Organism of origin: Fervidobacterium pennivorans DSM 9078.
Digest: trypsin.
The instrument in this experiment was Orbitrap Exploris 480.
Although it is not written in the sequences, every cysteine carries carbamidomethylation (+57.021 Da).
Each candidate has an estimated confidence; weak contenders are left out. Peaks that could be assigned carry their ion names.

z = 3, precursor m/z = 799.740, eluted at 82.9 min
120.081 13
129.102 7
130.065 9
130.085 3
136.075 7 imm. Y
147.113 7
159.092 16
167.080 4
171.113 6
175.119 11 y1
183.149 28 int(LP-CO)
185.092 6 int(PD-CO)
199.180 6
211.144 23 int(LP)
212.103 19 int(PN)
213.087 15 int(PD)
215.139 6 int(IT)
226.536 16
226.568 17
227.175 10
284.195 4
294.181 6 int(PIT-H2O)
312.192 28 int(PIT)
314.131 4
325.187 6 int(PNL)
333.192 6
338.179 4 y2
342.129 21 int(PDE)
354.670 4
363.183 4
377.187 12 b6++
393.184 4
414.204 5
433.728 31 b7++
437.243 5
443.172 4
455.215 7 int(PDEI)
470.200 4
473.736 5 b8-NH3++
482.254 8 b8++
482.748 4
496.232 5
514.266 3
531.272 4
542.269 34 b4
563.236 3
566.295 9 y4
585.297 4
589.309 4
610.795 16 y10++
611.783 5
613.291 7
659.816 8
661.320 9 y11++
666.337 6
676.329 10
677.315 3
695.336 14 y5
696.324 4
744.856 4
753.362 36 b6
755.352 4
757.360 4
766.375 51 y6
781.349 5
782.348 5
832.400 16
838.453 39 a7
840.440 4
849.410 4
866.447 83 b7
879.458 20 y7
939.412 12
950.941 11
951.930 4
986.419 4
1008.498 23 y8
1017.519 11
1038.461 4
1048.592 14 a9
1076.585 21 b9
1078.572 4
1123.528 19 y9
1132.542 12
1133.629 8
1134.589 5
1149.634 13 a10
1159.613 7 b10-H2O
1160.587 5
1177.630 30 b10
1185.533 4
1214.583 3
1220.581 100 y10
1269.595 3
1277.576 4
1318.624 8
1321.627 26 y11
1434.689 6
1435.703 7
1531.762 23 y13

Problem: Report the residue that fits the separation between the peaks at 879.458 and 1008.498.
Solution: They sit 129.040 apart, and that matches glutamate (E) (residue mass 129.043).

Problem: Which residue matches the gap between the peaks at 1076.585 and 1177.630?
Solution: The gap comes to 101.045. The residue that fits is threonine (T), residue mass 101.048.

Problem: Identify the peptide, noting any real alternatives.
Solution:
  REQQPNLPITPDEIAEEVYR - 0.99

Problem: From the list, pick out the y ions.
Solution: y1, y2, y4, y5, y6, y7, y8, y9, y10, y11 and y13.

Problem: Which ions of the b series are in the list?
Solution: b4, b6, b7, b8, b9 and b10.